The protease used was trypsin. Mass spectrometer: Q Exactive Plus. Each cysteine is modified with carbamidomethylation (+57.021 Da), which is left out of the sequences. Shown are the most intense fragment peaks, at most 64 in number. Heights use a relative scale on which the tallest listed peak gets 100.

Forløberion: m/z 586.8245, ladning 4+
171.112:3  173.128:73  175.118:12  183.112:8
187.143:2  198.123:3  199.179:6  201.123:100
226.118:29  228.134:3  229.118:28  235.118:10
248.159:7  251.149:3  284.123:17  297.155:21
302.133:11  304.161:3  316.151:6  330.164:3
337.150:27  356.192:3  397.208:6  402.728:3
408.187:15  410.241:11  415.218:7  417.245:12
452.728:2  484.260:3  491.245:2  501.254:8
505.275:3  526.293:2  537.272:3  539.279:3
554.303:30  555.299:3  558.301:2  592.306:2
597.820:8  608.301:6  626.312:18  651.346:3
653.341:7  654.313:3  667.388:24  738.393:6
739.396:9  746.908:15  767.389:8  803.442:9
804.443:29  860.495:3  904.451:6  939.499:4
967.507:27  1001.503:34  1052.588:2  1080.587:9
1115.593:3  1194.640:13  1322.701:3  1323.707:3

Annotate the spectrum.
y1 +R 175.118
y2 +E 304.161
y3 +L 417.245
y4 +H 554.303
y5 +L 667.388
y6 +H 804.443
y6++ 402.728
y7 +Y 967.507
y7++ 484.260
y8 +L 1080.587
y9 +N 1194.640
y9++ 597.820
y10 +Q 1322.701
y12++ +GL 746.908
y13++ +L 803.442
b2 +SL 201.123
b3 +E 330.164
b6 +PQA 626.312
b7 +L 739.396
y10-NH3++ 653.341
y12-NH3++ 738.393
b2-H2O 183.112
b5-H2O 537.272
b6-H2O 608.301
a2 173.128
int(LG) 171.112
int(PQ-CO) 198.123
int(PQ) 226.118
int(NL) 228.134
int(HL) 251.149
int(PQA) 297.155
int(LQN) 356.192
int(PQAL) 410.241
y10 13C 1323.707

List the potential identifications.
SLEPQALLGLQNLYHLHLER
P(correct): 99%

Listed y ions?
y1, y2, y3, y4, y5, y6, y7, y8, y9, y10, y12 and y13.